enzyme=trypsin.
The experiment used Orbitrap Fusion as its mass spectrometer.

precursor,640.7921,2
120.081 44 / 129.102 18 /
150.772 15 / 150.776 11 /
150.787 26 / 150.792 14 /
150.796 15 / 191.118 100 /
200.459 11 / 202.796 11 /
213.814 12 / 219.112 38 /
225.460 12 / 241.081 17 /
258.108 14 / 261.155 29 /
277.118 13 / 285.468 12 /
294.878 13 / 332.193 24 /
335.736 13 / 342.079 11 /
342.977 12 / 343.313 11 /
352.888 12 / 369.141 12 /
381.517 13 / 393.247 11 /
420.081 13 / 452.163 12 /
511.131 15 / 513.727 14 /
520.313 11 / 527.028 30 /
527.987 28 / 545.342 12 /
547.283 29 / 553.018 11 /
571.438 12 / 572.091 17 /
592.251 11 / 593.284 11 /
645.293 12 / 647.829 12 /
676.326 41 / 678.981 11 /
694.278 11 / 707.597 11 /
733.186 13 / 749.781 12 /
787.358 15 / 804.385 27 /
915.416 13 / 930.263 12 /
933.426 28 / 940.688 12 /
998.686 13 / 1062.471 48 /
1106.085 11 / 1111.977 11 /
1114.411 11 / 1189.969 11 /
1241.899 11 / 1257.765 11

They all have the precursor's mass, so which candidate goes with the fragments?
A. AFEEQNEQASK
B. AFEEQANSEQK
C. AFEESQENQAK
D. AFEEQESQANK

Candidate D. Matched b and y fragment ions: 5 for A, 5 for B, 4 for C and 8 for D.

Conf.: secure, 99%
Ions assigned: y2 261.155; y3 332.193; y5 547.283; y6 676.326; y7 804.385; y8 933.426; y9 1062.471; b2 219.112; y1-H2O 129.102; y7-NH3 787.358; y8-H2O 915.416; a2 191.118; immonium F 120.081